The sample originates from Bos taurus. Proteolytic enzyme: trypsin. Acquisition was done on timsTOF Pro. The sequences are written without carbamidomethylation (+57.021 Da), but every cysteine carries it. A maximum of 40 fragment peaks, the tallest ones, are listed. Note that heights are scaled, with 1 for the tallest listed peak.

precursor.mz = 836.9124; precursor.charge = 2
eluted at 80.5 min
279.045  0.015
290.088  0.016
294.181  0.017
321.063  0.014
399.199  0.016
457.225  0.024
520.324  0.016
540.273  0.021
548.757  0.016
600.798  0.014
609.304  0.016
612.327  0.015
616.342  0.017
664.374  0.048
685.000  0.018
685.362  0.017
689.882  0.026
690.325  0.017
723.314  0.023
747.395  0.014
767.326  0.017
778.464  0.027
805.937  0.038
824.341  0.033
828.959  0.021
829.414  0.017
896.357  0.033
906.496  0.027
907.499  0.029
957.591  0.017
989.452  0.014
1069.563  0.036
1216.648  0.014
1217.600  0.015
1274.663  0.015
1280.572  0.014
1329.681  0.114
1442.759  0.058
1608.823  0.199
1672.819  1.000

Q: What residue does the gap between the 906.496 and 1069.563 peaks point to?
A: Observed difference: 163.067. Matching residue: tyrosine (Y). Residue mass: 163.063.

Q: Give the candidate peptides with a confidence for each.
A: DDIIM[Oxidation]YEIRDVFK 99%

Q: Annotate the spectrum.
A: p at 1672.819, y10 at 1329.681, y11 at 1442.759, y5 at 664.374, y8 at 1069.563, b7 at 896.357, y7 iso1 at 907.499, y7 at 906.496, b4 at 457.225, y2 at 294.181, b6 at 767.326, b11++ at 690.325, b10 at 1280.572

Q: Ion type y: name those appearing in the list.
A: y2, y5, y7, y8, y10 and y11.